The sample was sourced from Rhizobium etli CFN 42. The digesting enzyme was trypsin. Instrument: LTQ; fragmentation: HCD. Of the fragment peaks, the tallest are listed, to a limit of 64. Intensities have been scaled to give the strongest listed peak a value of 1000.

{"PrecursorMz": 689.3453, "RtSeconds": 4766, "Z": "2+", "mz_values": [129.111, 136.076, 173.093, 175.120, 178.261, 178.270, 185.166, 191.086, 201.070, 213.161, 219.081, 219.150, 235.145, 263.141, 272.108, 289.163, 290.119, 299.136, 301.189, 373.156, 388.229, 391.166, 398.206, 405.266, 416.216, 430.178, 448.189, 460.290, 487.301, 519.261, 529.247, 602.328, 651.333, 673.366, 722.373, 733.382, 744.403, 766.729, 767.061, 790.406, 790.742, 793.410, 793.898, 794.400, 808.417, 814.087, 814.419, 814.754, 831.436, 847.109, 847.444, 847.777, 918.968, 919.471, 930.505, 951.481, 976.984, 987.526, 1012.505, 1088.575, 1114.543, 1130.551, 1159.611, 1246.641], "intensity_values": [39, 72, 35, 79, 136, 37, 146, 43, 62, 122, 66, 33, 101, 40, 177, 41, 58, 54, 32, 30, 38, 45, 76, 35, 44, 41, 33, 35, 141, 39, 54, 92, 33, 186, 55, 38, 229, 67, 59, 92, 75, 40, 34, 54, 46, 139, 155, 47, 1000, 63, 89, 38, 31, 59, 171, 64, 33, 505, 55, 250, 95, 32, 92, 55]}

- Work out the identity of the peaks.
  internal AT at 173.093, y1 at 175.120, a2 at 191.086, b2-18 at 201.070, b2 at 219.081, b3-18 at 272.108, y2 at 289.163, b3 at 290.119, b4-18 at 373.156, y3 at 388.229, b4 at 391.166, b5-18 at 430.178, b5 at 448.189, y4 at 487.301, b6-18 at 529.247, y5 at 602.328, y6 at 673.366, y7 at 744.403, y8 at 831.436, y9 at 930.505, y10 at 987.526, y11 at 1088.575, y12 at 1159.611, y13 at 1246.641

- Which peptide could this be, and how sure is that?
  MSATGVSAADVVNR (0.99)